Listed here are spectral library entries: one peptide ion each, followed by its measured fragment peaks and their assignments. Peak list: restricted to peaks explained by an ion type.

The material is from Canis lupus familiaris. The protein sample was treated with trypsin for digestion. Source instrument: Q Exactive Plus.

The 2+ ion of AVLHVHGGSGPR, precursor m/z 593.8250
BEGIN PEAKS
[86.097,405] L/I immonium
[110.071,999] H immonium
[143.118,201] a2
[171.113,274] b2
[175.119,293] y1
[223.155,98] LH-28 internal
[251.150,203] LH internal
[329.193,180] y3
[334.170,153] y7^2
[350.219,122] VLH internal
[393.261,168] a4
[421.255,300] b4
[452.230,293] y9^2
[508.772,96] y10^2
[530.266,328] y6
[667.326,875] y7
[766.396,534] y8
[903.453,239] y9
END PEAKS
Confidence: 99%

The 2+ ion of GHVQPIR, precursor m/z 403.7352
BEGIN PEAKS
[70.066,428] P immonium
[72.081,195] V immonium
[84.045,178] Q-17 immonium
[86.097,457] L/I immonium
[101.071,87] Q immonium
[110.072,259] H immonium
[112.087,104] R-17 immonium
[167.093,369] a2
[175.119,795] y1
[195.088,999] b2
[257.161,68] y4^2
[288.204,101] y2
[294.156,135] b3
[375.224,72] y6^2
[385.256,155] y3
[513.315,175] y4
[612.383,430] y5
END PEAKS
Confidence: 95%

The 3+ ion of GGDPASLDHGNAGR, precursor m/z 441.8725
BEGIN PEAKS
[110.071,521] H immonium
[112.087,98] R-17 immonium
[115.050,573] b2
[141.102,557] PA-28 internal
[158.092,329] y1-17
[169.097,513] PA internal
[173.056,132] GD internal
[175.119,318] y1
[230.077,244] b3
[253.093,84] DH internal
[256.129,247] PAS internal
[284.123,135] DPA internal
[365.516,299] y11^3
[417.220,137] y4
[474.242,794] y5
[484.238,161] PASLD internal
[611.301,999] y6
[726.328,743] y7
[839.411,267] y8
[926.444,800] y9
[997.481,769] y10
[1094.537,213] y11
END PEAKS
Confidence: 99%

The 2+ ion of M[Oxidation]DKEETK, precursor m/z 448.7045
BEGIN PEAKS
[74.061,342] T immonium
[84.081,915] K-17 immonium
[129.102,999] y1-18
[147.113,556] y1
[199.072,94] b2-64
[248.161,510] y2
[359.193,108] y3-18
[375.188,79] y6^2
[377.200,77] y3
[416.704,184] precursor-64^2
[456.205,66] b4-64
[506.247,152] y4
[520.206,66] b4
[585.251,84] b5-64
[634.343,147] y5
[649.247,74] b5
[749.361,89] y6
END PEAKS
Confidence: 99%